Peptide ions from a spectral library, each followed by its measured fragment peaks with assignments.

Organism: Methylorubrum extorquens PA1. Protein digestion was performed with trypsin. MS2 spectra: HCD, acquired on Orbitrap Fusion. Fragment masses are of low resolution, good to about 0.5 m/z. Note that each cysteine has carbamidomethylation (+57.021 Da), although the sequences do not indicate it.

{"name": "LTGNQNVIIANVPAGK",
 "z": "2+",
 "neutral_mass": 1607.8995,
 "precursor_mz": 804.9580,
 "peaks": [[372.17, 100.0, "y4"], [883.60, 37.0], [882.59, 34.1, "y9"], [656.44, 28.1, "y7"], [373.13, 24.4, "y4 isotope"], [769.54, 22.9, "y8"], [770.45, 19.3], [657.51, 15.9, "y7 isotope"], [1095.66, 11.8, "y11"], [1096.76, 11.3], [981.66, 11.0, "y10"], [497.30, 9.2, "b5-NH3"], [982.69, 9.1], [710.36, 9.0, "b7-NH3"], [204.12, 8.7, "y2"], [693.29, 8.3], [611.33, 8.3, "b6-NH3"], [514.12, 8.2, "b5"], [471.37, 7.7, "y5"], [727.43, 7.7, "b7"], [585.33, 7.4, "y6"], [129.13, 7.3, "y1-H2O"], [386.16, 7.0, "b4"], [215.20, 6.9, "b2"], [612.37, 6.7], [515.22, 6.7], [1238.84, 6.6], [594.34, 6.5], [824.51, 6.4], [711.41, 6.1], [187.19, 6.1], [275.25, 6.0, "y3"], [779.26, 5.4], [513.04, 5.0], [565.66, 5.0], [610.42, 5.0, "b6-H2O"], [498.29, 4.9], [226.05, 4.9], [511.15, 4.8], [692.32, 4.8], [186.17, 4.7, "y2-H2O"], [728.44, 4.6, "b7 isotope"], [597.28, 4.5], [682.44, 4.5], [354.25, 4.5, "y4-H2O"], [440.20, 4.5], [439.45, 4.4], [496.38, 4.4, "b5-H2O"], [823.62, 4.4], [884.59, 4.2], [797.37, 4.1], [342.21, 4.1], [481.79, 4.1], [674.27, 4.0], [771.47, 4.0], [795.77, 4.0], [398.29, 4.0], [397.21, 3.9], [586.44, 3.8], [569.37, 3.8], [142.26, 3.7], [1221.75, 3.6], [479.26, 3.5], [285.07, 3.5]]}
Confidence in the match: high, 99%

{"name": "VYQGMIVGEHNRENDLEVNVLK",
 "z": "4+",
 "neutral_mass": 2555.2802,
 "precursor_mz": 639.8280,
 "peaks": [[759.77, 100.0], [235.06, 62.8, "a2"], [136.16, 52.9, "immonium Y"], [883.67, 52.5, "y15++"], [933.34, 46.0, "y16++"], [989.94, 30.8, "y17++"], [722.67, 25.4], [263.06, 22.7, "b2"], [884.51, 21.5], [570.13, 20.0], [760.61, 19.0], [622.55, 18.4, "y16+++"], [723.47, 18.3], [860.47, 17.7], [960.31, 17.6, "b9-NH3"], [934.24, 17.2], [754.37, 16.5], [1083.93, 15.1, "y19++"], [820.39, 14.9], [630.97, 12.7], [1009.46, 12.4], [615.22, 11.9, "b11++"], [704.58, 11.6], [1084.95, 10.7], [814.60, 10.2, "y7 or b14++"], [870.04, 10.2], [349.27, 9.4], [882.43, 9.3], [292.21, 9.3], [1010.19, 9.3], [744.22, 8.6], [1075.82, 8.2], [608.63, 8.2], [843.43, 7.8], [629.57, 7.8], [572.18, 7.7, "y5"], [572.80, 7.7], [938.05, 7.6], [664.51, 7.5], [732.02, 7.5], [185.94, 7.0], [129.21, 6.8], [941.55, 6.7], [1018.38, 6.7], [635.87, 6.7], [676.84, 6.5], [1100.26, 6.5], [954.31, 6.4], [217.10, 6.4], [495.96, 6.4], [422.38, 6.1], [558.70, 6.1], [619.46, 6.1], [1047.72, 6.0], [236.00, 6.0], [626.31, 5.9], [1055.95, 5.9], [553.25, 5.9], [181.09, 5.7], [634.71, 5.7], [1099.48, 5.6, "b19++"], [456.54, 5.4], [589.55, 5.4], [147.02, 5.4, "y1"]]}
Confidence in the match: high, 99%

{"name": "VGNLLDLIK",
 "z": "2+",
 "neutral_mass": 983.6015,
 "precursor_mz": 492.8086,
 "peaks": [[885.64, 100.0, "y8"], [601.42, 80.8, "y5"], [157.04, 71.7, "b2"], [488.33, 55.4, "y4"], [271.08, 51.6, "b3"], [260.07, 40.0, "y2"], [129.03, 39.2, "a2"], [868.62, 36.7], [342.20, 36.6], [828.62, 36.4, "y7"], [714.67, 35.7, "y6"], [127.21, 35.0], [155.06, 33.6], [130.12, 33.4], [120.23, 33.3], [147.17, 32.8, "y1"], [373.24, 25.9, "y3"], [397.72, 23.3], [602.39, 23.0, "y5 isotope"], [886.61, 22.9, "y8 isotope"], [200.17, 22.0], [158.92, 18.8], [229.08, 17.8], [219.14, 16.9], [187.23, 16.9], [356.18, 16.8], [274.13, 15.5], [829.58, 15.4, "y7 isotope"], [345.16, 14.1], [285.15, 13.8], [228.07, 12.8], [455.29, 12.7], [569.30, 12.2], [170.14, 12.1], [581.25, 11.8], [631.22, 11.6], [480.35, 11.4, "b5-NH3"], [544.22, 11.2], [896.45, 10.9], [217.13, 10.8], [321.08, 10.6], [381.26, 10.5], [199.28, 10.0], [869.68, 9.9], [201.21, 9.9], [489.34, 9.7, "y4 isotope"], [341.15, 9.6], [296.15, 9.5], [136.10, 9.4], [456.30, 9.4], [248.11, 9.2], [487.52, 9.1], [172.06, 8.6], [396.41, 8.6], [811.67, 8.6], [339.14, 8.6], [426.14, 8.6], [427.27, 8.5], [143.18, 8.4], [353.13, 8.3], [451.99, 8.2], [185.16, 8.1], [357.29, 8.1], [336.84, 8.0]]}
Confidence in the match: high, 99%